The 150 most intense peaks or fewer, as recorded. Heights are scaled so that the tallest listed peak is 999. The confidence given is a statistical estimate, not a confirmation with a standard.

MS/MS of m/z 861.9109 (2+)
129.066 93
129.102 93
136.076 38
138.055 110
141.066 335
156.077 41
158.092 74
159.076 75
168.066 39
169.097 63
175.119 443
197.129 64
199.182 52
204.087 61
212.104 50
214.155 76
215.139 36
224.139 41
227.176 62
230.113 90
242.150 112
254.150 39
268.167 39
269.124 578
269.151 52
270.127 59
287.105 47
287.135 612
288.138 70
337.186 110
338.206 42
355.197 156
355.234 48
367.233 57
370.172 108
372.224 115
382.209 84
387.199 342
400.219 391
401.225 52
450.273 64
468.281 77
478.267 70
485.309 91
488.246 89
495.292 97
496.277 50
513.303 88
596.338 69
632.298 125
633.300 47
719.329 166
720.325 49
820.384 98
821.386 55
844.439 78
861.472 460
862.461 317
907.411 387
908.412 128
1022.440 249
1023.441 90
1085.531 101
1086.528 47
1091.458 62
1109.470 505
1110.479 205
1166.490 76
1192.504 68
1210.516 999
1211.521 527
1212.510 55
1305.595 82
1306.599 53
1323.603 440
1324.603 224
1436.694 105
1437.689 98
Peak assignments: y1 +R at 175.119 | y3 +PD at 387.199 | y4 +T at 488.246 | y6 +GS at 632.298 | y7 +S at 719.329 | y8 +T at 820.384 | y9 +S at 907.411 | y10 +D at 1022.440 | y11 +S at 1109.470 | y12 +T at 1210.516 | y13 +L at 1323.603 | y14 +L at 1436.694 | b2 +GT at 159.076 | b3 +Q at 287.135 | b4 +L at 400.219 | b5 +L at 513.303 | y1-NH3 at 158.092 | y3-NH3 at 370.172 | y11-H2O at 1091.458 | y12-H2O at 1192.504 | y13-H2O at 1305.595 | b2-H2O at 141.066 | b3-H2O at 269.124 | b4-H2O at 382.209 | b5-H2O at 495.292 | b5-NH3 at 496.277 | b6-H2O at 596.338 | a4 at 372.224 | a5 at 485.309 | internal-LT-H2O at 197.129 | internal-LL-CO at 199.182 | internal-TQ-H2O at 212.104 | internal-QL-CO at 214.155 | internal-LT at 215.139 | internal-LL at 227.176 | internal-TQ at 230.113 | internal-QL at 242.150 | internal-QLL at 355.234 | b3-H2O isotope at 270.127 | b3 isotope at 288.138 | b4 isotope at 401.225 | y6 isotope at 633.300 | y8 isotope at 821.386 | y9 isotope at 908.412 | y10 isotope at 1023.441 | y11 isotope at 1110.479 | y12 isotope at 1211.521 | y13-H2O isotope at 1306.599 | y13 isotope at 1324.603 | y14 isotope at 1437.689
Rank 1: GTQLLTSDSTSGSTPDR
ID confidence: high, 99%
Theoretical neutral mass: 1721.8068 Da; Precursor error: +0.3 ppm; Explained intensity: 78%; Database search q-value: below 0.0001; Source protein: Sushi domain-containing protein 2 (Susd2, Q9DBX3); Position in protein: 369-385; Order not fixed by the main ion series: G1-T2, G12-S13, P15-D16

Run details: The origin of the sample is Mus musculus. Sample conditions: material: kidney mitochondrial membranes; genotype: wild type; health: healthy; time: age 4-5 weeks. The proteins were cleaved with trypsin. Instrument = Q Exactive HF; fragmentation = HCD.